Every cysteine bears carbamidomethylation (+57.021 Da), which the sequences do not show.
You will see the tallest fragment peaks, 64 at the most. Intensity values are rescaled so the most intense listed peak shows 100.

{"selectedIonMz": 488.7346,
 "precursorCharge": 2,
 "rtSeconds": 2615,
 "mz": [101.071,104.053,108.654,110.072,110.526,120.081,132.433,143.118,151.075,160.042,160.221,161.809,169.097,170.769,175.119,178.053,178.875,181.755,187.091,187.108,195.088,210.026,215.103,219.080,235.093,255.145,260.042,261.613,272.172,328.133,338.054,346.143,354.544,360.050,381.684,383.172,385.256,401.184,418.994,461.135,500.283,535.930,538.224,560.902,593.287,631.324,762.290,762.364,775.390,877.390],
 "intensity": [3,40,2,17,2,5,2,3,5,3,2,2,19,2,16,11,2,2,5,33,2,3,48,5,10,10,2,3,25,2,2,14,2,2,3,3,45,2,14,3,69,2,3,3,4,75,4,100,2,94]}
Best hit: VDMMDLPR, very strong
Modified residues: none | Elemental formula: C40H69N11O13S2 | Monoisotopic mass: 975.4518 Da | Explained intensity: 78% | Backbone bonds with an ion: 7 of 7 | Source protein: Replication protein A 14 kDa subunit (RPA3, P35244) | Position in protein: 2-9 | Organism: Homo sapiens | Precursor neutral mass: 975.455 Da
Fragment assignments:
175.12  y1+
272.17  y2+
385.26  y3+
500.28  y4+
631.32  y5+
762.36  y6+
381.68  y6++
877.39  y7+
215.10  b2+
346.14  b3+
255.15  y2-NH3+
328.13  b3-H2O+
187.11  a2+
104.05  imm(M)

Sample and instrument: This one is from Homo sapiens. Experimental condition: strain: U2OS; material: cells; method: Q Exactive HF; fraction: F2. Digest: trypsin. Precursors were fragmented using HCD.